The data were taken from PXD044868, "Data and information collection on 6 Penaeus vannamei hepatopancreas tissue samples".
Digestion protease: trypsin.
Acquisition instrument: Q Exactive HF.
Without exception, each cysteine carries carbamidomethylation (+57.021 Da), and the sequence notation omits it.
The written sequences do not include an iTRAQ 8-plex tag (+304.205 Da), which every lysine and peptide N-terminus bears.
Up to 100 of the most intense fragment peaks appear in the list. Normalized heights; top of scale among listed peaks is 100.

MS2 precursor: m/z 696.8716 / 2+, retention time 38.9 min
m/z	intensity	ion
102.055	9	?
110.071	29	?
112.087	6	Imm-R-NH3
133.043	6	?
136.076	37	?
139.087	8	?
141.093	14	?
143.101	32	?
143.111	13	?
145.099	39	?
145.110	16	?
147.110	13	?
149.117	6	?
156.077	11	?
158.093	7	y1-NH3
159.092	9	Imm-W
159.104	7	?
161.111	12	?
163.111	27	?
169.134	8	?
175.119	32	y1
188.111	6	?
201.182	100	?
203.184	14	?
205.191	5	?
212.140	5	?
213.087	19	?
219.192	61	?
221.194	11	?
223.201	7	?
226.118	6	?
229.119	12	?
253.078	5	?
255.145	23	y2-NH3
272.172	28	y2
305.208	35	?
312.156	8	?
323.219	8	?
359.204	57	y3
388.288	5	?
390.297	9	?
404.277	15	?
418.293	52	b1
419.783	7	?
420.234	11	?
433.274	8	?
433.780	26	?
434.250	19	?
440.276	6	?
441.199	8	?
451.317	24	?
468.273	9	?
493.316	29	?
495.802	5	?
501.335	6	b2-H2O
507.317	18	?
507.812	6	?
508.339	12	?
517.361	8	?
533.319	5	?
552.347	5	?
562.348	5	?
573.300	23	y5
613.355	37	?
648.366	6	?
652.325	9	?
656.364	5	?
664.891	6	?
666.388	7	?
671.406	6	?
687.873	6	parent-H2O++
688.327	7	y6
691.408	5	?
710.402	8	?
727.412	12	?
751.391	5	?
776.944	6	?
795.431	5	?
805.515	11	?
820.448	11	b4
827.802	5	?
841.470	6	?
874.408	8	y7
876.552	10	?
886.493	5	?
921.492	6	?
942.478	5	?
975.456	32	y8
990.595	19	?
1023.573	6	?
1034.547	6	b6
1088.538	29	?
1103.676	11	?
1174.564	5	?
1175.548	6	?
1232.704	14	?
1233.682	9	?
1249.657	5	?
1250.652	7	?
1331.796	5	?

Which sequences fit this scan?
ITWDVDSPR (confident)

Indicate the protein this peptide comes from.
Beta-1,3-glucan-binding protein (C7M84_006714, A0A3R7PKG4), residues 2269 to 2277.

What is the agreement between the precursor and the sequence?
The mass error is -4.7 ppm, as the calculated m/z is 696.8749.

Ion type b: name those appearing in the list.
b1, b4 and b6.

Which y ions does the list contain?
y1, y2, y3, y5, y6, y7 and y8.